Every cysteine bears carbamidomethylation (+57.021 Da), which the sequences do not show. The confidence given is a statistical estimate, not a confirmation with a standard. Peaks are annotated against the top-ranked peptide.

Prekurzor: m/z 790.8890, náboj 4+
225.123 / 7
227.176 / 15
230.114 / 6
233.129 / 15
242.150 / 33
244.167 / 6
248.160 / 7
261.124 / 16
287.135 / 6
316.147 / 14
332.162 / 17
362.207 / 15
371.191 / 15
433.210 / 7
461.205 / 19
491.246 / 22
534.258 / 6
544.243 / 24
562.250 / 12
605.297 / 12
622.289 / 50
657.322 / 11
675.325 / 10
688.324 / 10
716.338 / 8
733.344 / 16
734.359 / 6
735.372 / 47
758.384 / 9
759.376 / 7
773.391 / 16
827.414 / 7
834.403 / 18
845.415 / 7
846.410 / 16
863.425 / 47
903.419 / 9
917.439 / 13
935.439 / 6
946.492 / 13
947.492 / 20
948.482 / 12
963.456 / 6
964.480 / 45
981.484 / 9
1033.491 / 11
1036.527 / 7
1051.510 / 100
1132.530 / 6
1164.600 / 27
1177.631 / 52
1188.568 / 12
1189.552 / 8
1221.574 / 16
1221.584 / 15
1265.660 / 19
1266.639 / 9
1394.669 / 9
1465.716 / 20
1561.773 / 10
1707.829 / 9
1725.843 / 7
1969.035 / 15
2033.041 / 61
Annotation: 225.12 (b2-NH3); 230.11 (internal QT); 233.13 (internal PY-CO); 242.15 (b2); 248.16 (y2); 261.12 (internal PY); 287.14 (internal SQA); 332.16 (internal PYA); 362.21 (y3); 371.19 (b3); 433.21 (internal TPYA); 461.21 (internal PYAE); 491.25 (y4); 534.26 (b4); 562.25 (internal PYAET); 605.30 (b5); 622.29 (y5); 716.34 (b6-NH3); 733.34 (b6); 735.37 (y6); 834.40 (b7); 845.42 (y7-H2O); 846.41 (y7-NH3); 863.43 (y7); 917.44 (b8-H2O); 935.44 (b8); 964.48 (y8); 1033.49 (y9-H2O); 1051.51 (y9); 1132.53 (b10-H2O); 1164.60 (y10); 1221.57 (b11); 1265.66 (y11); 1394.67 (y12); 1465.72 (y13); 1707.83 (y15-H2O); 1725.84 (y15)
Candidate: LQEYAQTTSQALTPYAETISTQLMENTK
Confidence: 99%
Mods: none
Precursor error: -0.4 ppm
Bonds covered: 21 of 27
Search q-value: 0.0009
From protein: Apolipoprotein A-Ia (apoa1a, O42363)
Precursor neutral mass: 3159.527 Da
Residues whose order the peaks leave open: L1-Q2, S9-A11, L12-T13, P14-Y15, T27-K28

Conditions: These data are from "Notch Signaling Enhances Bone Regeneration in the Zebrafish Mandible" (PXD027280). Sample origin: Danio rerio. Sample conditions: material: regenerating mandible tissue. Proteolysis was carried out with trypsin. Recorded on Q Exactive HF. Processing: isotope clusters collapsed and converted to charge 1; other peaks left as measured.